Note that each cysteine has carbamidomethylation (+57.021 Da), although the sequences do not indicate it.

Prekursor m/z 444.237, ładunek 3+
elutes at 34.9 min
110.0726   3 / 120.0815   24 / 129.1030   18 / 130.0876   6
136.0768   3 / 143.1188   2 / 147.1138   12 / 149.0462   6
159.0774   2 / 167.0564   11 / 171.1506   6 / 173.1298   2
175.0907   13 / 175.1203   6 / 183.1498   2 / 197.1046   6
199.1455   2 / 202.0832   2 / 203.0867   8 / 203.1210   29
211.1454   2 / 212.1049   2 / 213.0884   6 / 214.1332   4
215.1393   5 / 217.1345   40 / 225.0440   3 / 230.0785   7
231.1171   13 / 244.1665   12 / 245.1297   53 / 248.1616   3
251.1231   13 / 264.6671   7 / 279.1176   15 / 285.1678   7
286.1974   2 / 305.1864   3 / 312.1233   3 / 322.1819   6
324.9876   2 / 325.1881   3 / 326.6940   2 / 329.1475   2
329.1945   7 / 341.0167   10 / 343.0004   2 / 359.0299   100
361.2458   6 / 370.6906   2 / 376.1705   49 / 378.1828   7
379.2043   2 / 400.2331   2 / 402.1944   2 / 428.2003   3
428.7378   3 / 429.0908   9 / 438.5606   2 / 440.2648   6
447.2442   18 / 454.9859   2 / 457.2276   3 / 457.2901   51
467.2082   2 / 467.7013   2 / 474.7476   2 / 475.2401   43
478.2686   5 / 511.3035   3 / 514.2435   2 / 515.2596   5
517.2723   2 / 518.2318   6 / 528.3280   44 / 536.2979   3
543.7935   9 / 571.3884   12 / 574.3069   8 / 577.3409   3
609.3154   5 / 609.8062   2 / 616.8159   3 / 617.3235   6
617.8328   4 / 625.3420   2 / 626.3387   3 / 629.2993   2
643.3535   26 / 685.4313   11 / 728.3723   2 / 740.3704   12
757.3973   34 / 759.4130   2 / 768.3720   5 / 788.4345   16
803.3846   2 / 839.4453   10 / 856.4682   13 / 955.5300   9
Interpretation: PFMVVNDAGRPK
Confidence in the match: 0.99
Calculated mass: 1329.6863 Da | Share of listed intensity explained: 65% | Cleavages seen: 10 of 11 | From protein: Heat shock cognate 71 kDa protein (HSPA8, P11142)
What each peak is:
120.0815 F immonium
129.1030 y1-H2O
130.0876 y1-NH3
147.1138 y1
171.1506 VV-CO internal
199.1455 VV internal
202.0832 ND-CO internal
203.1210 MV-CO internal
217.1345 a2
230.0785 ND internal
231.1171 MV internal
244.1665 y2
245.1297 b2
251.1231 FM-CO internal
264.6671 y5 2+
279.1176 FM internal
285.1678 AGR internal
322.1819 y6 2+
329.1475 VND internal
370.6906 y7-NH3 2+
376.1705 b3
379.2043 y7 2+
428.7378 y8 2+
438.5606 parent-NH3 3+
440.2648 y4-NH3
447.2442 a4
457.2276 b4-H2O
457.2901 y4
475.2401 b4
478.2686 y9 2+
511.3035 y5-NH3
528.3280 y5
543.7935 y10 2+
574.3069 b5
617.3235 y11 2+
625.3420 y6-H2O
643.3535 y6
740.3704 y7-NH3
757.3973 y7
803.3846 b7
839.4453 y8-NH3
856.4682 y8
955.5300 y9

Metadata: Source organism: Homo sapiens. The experiment used HCD for fragmentation.